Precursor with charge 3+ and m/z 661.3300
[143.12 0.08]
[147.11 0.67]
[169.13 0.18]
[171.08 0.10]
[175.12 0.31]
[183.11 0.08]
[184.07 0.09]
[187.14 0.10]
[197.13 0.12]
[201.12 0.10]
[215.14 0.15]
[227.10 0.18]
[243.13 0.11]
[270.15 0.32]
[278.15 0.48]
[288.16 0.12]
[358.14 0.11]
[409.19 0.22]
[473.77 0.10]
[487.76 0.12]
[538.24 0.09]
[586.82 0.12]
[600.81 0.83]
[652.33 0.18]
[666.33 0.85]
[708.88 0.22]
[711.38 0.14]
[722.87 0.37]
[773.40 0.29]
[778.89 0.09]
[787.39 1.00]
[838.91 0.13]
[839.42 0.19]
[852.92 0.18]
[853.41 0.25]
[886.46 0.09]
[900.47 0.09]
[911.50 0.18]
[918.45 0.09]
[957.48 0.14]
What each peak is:
| m/z | ion |
|---|---|
| 147.11 | y1 +K |
| 278.15 | y2 +M |
| 409.19 | y3 +M |
| 538.24 | y4 +E |
| 487.76 | b8^2+ |
| 600.81 | b10^2+ +PE |
| 666.33 | b11^2+ +M |
| 722.87 | b12^2+ +I |
| 787.39 | b13^2+ +E |
| 852.92 | b14^2+ +M |
| 886.46 | b7-17 |
| 778.89 | b13-17^2+ |
| 215.14 | internal IE-28 |
| 227.10 | internal PE |
| 243.13 | internal IE |
| 358.14 | internal PEM |
| 853.41 | b14^2+ isotope |
Leading candidate: RLREQGYAPEMIEMMK (prob. 0.90)
Mods: none | Formula: C84H140N24O25S3 | Monoisotopic mass: 1980.9584 Da | Precursor mass error: +4.9 ppm | Explained intensity: 63% | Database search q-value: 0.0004 | Neutral mass: 1980.968 Da | Order taken from the database: R1-A8, P9-E10

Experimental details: The material is from Nitrospira moscoviensis. Sample conditions: strain: M-1; genome: NZ_CP011801.1; material: cells; medium: NOB mineral salts medium with nitrite; setting: membrane bioreactor, steady state; extract: membrane protein fraction (DDM solubilised). Enzymatic digestion was performed using trypsin. What were the spectra measured on? Q Exactive.